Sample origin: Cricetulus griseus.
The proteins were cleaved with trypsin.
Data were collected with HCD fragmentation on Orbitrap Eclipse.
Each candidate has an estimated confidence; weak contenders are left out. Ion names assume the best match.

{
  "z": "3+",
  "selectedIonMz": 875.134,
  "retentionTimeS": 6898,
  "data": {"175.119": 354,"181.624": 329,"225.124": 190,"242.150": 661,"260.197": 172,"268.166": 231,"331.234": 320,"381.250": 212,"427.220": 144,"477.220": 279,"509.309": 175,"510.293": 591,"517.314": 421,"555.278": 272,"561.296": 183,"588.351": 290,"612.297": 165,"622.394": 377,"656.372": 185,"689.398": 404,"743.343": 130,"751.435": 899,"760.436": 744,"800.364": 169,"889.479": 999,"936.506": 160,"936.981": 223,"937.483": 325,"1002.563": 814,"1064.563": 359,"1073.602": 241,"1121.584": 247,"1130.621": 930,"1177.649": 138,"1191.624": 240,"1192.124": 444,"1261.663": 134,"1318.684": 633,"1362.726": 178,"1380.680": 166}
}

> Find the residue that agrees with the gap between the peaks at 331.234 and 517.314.
The interval measures 186.080 and matches tryptophan (W), residue mass 186.079.

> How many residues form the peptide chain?
The peptide has 25 residues.

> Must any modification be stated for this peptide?
None.

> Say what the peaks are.
260.197 → y2
331.234 → y3
517.314 → y4
588.351 → y5
689.398 → y6
760.436 → y7
889.479 → y8
1002.563 → y9
1073.602 → y10
1130.621 → y11
1261.663 → y12
1318.684 → y13
936.981 → y18++
1191.624 → y23++
242.150 → b2
509.309 → b5
622.394 → b6
751.435 → b7
1064.563 → b10
1177.649 → b11
1362.726 → b13
225.124 → b2-NH3
268.166 → internal PGL
381.250 → internal PGLL
427.220 → internal LEPS
510.293 → internal PGLLE
555.278 → internal PSELQ
612.297 → internal PSELQG
937.483 → y18++ isotope
1192.124 → y23++ isotope

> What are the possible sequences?
LQPGLLEPSELQGMGALEATAWALK - confident

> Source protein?
[F-actin]-monooxygenase MICAL1 (Mical1, A0A9J7JDS3), residues 549 to 573.

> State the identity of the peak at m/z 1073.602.
mz=1073.602; ion=y10; description=the last 10 residues (ALEATAWALK), charge 1+

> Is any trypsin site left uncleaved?
No missed sites.

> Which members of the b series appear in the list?
b2, b5, b6, b7, b10, b11 and b13.